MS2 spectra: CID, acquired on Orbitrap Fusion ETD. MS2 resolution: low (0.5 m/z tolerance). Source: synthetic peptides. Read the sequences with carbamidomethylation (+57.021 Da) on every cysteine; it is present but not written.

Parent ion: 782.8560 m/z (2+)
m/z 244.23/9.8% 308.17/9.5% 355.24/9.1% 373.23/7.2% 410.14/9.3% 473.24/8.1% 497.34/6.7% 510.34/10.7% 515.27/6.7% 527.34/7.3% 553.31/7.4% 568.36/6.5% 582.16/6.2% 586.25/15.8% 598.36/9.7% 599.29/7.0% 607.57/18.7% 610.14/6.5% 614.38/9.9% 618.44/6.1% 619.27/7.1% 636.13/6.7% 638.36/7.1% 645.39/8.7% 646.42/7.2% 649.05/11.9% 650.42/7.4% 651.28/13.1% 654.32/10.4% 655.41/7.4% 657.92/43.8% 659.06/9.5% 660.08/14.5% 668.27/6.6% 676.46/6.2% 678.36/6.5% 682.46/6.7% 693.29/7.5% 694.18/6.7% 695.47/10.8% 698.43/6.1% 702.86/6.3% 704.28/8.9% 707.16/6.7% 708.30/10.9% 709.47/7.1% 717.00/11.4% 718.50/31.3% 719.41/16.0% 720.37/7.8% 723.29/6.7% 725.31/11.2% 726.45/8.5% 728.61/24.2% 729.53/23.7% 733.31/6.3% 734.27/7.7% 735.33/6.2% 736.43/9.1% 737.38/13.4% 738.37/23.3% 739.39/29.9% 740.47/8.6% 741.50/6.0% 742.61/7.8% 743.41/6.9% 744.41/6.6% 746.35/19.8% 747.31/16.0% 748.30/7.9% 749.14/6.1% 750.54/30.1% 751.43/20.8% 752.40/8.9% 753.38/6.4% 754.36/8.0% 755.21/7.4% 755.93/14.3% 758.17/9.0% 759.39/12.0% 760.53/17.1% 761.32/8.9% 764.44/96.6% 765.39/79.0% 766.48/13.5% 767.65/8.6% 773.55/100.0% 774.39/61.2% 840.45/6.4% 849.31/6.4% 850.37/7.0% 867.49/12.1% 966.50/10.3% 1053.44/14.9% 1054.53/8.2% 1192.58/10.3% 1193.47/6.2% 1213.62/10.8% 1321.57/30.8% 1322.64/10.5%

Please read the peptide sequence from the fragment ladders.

A precursor at m/z 782.8560 with charge 2+ means a neutral mass of 1563.697 Da.

In the y series, reading runs from the C-terminus and begins at water plus a proton (19.018):
y2 244.23: +225.21 = a gap consistent with K/Q + P
y3 373.23: +129.00 = E
y4 510.34: +137.11 = H
y5 638.36: +128.02 = K/Q
y6 739.39: +101.03 = T
y7 867.49: +128.10 = K/Q
y8 966.50: +99.01 = V
y9 1053.44: +86.94 = S
y10 1213.62: +160.18 = C(+57.02)
MH+ exceeds the last y ion by 351.08, corresponding to an unread stretch

For the b series, read from the N-terminus and start from a proton (1.007):
b 698.43: +697.42 = an unread stretch
b 1192.58: +494.15 = an unread stretch
b 1321.57: +128.99 = E
(MH+ - H2O) less the final b ion: 225.12 = a gap consistent with K/Q + P

Sequence with mass gaps: (351.08 Da)CSV(K/Q)T(K/Q)HE(225.21 Da).

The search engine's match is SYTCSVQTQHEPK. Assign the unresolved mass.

SYT weighs 351.143, for the gap of 351.08.
PK weighs 225.148, for the gap of 225.21.
Total: 1563.699 Da calculated, 1563.697 Da from the precursor.

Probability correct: 99%
Annotation:
y2	244.23
y3	373.23
y4	510.34
y5	638.36
y6	739.39
y7	867.49
y8	966.50
y9	1053.44
y9++	527.34
y10	1213.62
y10++	607.57
y11++	657.92
b6	698.43
b10	1192.58
b11	1321.57
y3-H2O	355.24
y7-H2O	849.31
y7-NH3	850.37
parent-H2O++	773.55
y6 13C	740.47
y9 13C	1054.53
b10 13C	1193.47
b11 13C	1322.64